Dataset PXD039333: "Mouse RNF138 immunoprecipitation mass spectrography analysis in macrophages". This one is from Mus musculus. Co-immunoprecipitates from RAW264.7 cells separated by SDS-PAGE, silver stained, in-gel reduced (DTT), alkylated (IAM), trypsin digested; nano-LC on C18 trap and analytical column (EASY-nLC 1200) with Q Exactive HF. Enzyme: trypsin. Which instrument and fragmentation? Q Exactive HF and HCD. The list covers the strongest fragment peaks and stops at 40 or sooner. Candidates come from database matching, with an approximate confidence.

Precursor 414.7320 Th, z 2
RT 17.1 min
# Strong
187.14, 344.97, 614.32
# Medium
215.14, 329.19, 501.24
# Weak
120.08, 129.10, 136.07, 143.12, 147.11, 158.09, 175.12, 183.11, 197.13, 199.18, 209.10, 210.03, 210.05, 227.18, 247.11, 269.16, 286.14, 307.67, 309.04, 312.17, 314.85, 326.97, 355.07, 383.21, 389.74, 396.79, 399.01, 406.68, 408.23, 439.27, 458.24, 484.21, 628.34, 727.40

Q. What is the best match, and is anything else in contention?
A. TLLD[+57.0215]PGR
Confidence: very likely, 90%

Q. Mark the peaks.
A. {"y1-NH3": 158.09, "y1": 175.12, "a2": 187.14, "b2-H2O": 197.13, "internal-LL-CO": 199.18, "b2": 215.14, "internal-LL": 227.18, "internal-LD[+57.0215]": 286.14, "y5^2+": 307.67, "y3-NH3": 312.17, "y3": 329.19, "y4-NH3": 484.21, "y4": 501.24, "y5": 614.32, "y6": 727.40}

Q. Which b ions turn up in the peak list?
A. b2.